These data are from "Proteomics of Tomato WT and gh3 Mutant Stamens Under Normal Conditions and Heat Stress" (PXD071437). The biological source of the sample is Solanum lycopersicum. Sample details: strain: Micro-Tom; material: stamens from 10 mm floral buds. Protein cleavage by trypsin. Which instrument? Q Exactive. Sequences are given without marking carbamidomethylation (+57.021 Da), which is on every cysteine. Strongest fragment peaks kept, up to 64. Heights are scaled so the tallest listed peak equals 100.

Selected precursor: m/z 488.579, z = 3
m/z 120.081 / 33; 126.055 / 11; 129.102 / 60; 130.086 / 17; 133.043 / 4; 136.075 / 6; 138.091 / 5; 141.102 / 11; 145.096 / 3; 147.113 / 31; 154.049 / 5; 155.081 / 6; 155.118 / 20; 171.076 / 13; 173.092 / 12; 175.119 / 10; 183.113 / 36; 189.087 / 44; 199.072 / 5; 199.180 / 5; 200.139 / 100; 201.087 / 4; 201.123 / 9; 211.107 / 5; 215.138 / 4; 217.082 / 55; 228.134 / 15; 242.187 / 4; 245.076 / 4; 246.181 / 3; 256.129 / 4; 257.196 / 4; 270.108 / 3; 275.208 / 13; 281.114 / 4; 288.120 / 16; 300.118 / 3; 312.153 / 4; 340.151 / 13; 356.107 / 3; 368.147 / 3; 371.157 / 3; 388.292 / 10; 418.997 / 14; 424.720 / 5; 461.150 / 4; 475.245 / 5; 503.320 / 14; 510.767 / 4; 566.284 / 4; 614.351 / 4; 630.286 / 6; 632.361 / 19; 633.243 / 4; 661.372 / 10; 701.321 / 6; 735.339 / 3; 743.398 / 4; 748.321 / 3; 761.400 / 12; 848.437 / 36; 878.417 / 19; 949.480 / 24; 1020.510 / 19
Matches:
- NLSEATSEEDLKK - near certain, 99%
Modified residues: none
Chemical formula: C60H102N16O26
Intensity explained: 74%
Bonds covered: 10 of 12
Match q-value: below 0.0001
From protein: Polyadenylate-binding protein (LOC101258105, A0A3Q7FCR4)
Organism: Solanum lycopersicum
Fragment annotation: y1 (147.113) | y2 (275.208) | y3 (388.292) | y4 (503.320) | y5 (632.361) | y6 (761.400) | y7 (848.437) | y7++ (424.720) | y8 (949.480) | y8++ (475.245) | y9 (1020.510) | y9++ (510.767) | b2 (228.134) | y1-H2O (129.102) | y1-NH3 (130.086) | y2-H2O (257.196) | y5-H2O (614.351) | y6-H2O (743.398) | y10-H2O++ (566.284) | b2-NH3 (211.107) | a2 (200.139) | internal-AT-CO (145.096) | internal-AT-H2O (155.081) | internal-TS-H2O (171.076) | internal-AT (173.092) | internal-LS-H2O (183.113) | internal-TS (189.087) | internal-SE-H2O (199.072) | internal-EA (201.087) | internal-LS (201.123) | internal-SE (217.082) | internal-LK (242.187) | internal-ED (245.076) | internal-SEA-H2O (270.108) | internal-SEA (288.120) | internal-SEED (461.150)